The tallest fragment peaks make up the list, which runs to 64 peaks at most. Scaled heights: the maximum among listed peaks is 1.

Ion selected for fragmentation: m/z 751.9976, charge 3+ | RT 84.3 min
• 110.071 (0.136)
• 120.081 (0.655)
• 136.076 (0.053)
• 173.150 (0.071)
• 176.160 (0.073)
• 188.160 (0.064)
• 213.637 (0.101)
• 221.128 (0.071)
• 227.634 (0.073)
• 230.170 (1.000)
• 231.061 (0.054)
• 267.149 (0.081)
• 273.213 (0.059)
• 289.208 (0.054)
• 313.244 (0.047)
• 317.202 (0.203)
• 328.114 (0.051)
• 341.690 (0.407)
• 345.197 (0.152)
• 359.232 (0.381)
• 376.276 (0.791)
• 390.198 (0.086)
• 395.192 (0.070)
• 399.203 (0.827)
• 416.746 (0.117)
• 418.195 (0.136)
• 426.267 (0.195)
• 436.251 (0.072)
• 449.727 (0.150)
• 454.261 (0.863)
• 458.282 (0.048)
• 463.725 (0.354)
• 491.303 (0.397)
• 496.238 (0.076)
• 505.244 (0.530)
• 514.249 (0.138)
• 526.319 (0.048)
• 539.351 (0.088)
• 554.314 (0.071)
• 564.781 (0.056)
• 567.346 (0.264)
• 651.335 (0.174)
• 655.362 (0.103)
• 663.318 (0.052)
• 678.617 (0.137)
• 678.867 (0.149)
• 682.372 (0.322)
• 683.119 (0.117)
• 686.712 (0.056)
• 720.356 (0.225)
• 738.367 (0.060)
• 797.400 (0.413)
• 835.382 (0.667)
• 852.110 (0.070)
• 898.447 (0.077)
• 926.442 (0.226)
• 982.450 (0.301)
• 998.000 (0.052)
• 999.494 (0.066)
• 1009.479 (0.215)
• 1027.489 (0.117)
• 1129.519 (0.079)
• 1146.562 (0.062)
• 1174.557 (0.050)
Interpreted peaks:
- immonium H, 110.071
- immonium F, 120.081
- b2++, 227.634
- intact tag, 230.170
- internal DD, 231.061
- a1+, 289.208
- b1+, 317.202
- b4++, 341.690
- y1+, 376.276
- b5-H2O++, 390.198
- b5++, 399.203
- y5-H3PO4++, 418.195
- a2+, 426.267
- b2-H2O+, 436.251
- b2+, 454.261
- b6++, 463.725
- y2+, 491.303
- b7-H2O++, 505.244
- b7++, 514.249
- a3+, 539.351
- b3+, 567.346
- y3+, 651.335
- b4+, 682.372
- y4-H3PO4+, 720.356
- b5+, 797.400
- y5-H3PO4+, 835.382
- a6+, 898.447
- b6+, 926.442
- y6-H3PO4+, 982.450
- a7+, 999.494
- b7-H2O+, 1009.479
- b7+, 1027.489
- y7-H3PO4+, 1129.519
- a8+, 1146.562
- b8+, 1174.557
Peptide: [+229.1629]-SHIDDETFFDS[+79.9663]C[+57.0215]DK[+229.1629]
Match confidence: 99%
Modified residues: a TMT 6/10/11-plex tag on the N-terminus, phosphorylation on S11, carbamidomethylation on C12 and a TMT 6/10/11-plex tag on K14; Share of listed intensity explained: 80%; Cleavages seen: 11 of 13; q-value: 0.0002; Measured neutral mass: 2252.971 Da

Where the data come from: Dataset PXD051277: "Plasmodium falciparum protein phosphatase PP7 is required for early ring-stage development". Sample species: Plasmodium falciparum 3D7. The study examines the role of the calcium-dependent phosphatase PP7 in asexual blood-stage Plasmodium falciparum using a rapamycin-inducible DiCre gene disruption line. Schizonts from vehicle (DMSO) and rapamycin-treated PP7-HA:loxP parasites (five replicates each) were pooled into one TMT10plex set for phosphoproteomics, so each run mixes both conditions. Experimental condition: strain: 3D7 DiCre PP7-HA:loxP; material: schizonts (saponin-lysed parasite pellet); medium: RPMI 1640 with Albumax II in human erythrocytes; extract: SMOAC phosphopeptide enrichment, basic reversed-phase fractionation; tmt channels: vehicle (DMSO) vs rapamycin-induced PP7 disruption, 5 each; fraction: fraction 4. Enzyme: trypsin. Instrument used: Orbitrap Eclipse. Fragmentation used: HCD.